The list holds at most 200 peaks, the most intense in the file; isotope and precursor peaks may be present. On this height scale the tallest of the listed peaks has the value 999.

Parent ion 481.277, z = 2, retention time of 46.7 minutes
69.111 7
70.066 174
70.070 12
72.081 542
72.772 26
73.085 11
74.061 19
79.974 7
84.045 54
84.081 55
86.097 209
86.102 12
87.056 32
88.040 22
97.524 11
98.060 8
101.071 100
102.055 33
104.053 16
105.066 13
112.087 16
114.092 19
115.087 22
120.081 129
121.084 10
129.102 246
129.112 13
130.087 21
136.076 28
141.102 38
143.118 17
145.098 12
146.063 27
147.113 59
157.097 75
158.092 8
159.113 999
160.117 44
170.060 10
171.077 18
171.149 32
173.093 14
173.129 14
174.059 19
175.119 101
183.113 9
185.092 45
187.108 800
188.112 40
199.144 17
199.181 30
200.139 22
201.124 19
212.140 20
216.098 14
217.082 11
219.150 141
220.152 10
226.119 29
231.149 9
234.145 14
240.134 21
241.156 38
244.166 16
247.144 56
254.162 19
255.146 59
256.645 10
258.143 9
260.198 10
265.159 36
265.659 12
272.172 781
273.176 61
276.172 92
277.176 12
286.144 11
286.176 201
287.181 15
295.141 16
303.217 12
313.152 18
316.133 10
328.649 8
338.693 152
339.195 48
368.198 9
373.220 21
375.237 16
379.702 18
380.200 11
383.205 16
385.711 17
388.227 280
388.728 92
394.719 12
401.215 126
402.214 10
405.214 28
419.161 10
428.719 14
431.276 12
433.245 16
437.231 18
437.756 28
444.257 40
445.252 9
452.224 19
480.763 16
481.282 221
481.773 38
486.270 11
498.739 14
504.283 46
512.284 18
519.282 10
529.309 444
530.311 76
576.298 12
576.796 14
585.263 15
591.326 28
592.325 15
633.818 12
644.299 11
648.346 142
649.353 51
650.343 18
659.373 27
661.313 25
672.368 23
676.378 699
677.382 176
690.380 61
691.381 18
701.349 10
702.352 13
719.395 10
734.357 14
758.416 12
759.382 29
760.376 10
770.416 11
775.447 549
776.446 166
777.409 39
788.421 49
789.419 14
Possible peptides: {"SVVFKEPR": 0.99}
Modified residues: none; Formula: C44H72N12O12; Bond coverage: 7 of 7; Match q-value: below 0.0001; Neutral mass: 960.539 Da; Order taken from the database: none
Fragment annotation: 70.066 imm(P), 72.081 imm(V), 73.085 imm(V) isotope, 84.045 imm(E-H2O), 84.081 imm(K-NH3), 102.055 imm(E), 112.087 imm(R-NH3), 120.081 imm(F), 121.084 imm(F) isotope, 129.112 imm(R), 158.092 y1-NH3+, 159.113 a2+, 160.117 a2+ isotope, 171.149 internal-VV-CO, 175.119 y1+, 187.108 b2+, 188.112 b2+ isotope, 199.144 internal-VV, 219.150 internal-VF-CO, 220.152 internal-VF-CO isotope, 240.134 internal-KE-H2O, 247.144 internal-VF, 254.162 y2-H2O+, 255.146 y2-NH3+, 256.645 y4-NH3++, 258.143 internal-KE, 265.159 y4++, 265.659 y4++ isotope, 272.172 y2+, 273.176 y2+ isotope, 276.172 internal-FK, 277.176 internal-FK isotope, 286.176 b3+, 287.181 b3+ isotope, 338.693 y5++, 339.195 y5++ isotope, 375.237 internal-VFK, 383.205 y3-H2O+, 385.711 b7-NH3++, 388.227 y6++, 388.728 y6++ isotope, 401.215 y3+, 402.214 y3+ isotope, 405.214 internal-FKE, 433.245 b4+, 437.756 y7++, 504.283 internal-VFKE, 512.284 y4-NH3+, 529.309 y4+, 530.311 y4+ isotope, 672.368 b6-H2O+, 676.378 y5+, 677.382 y5+ isotope, 690.380 b6+, 691.381 b6+ isotope, 758.416 y6-NH3+, 770.416 b7-NH3+, 775.447 y6+, 776.446 y6+ isotope

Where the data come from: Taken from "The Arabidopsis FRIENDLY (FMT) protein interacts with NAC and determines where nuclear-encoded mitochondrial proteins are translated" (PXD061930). Species sampled: Arabidopsis thaliana. Conditions of this sample: material: seedlings; time: 8 days growth, 6 h biotin labelling; medium: liquid medium; extract: streptavidin-purified biotinylated proteins, on-bead trypsin digest. Protein cleavage by trypsin. Source instrument: Q Exactive Plus.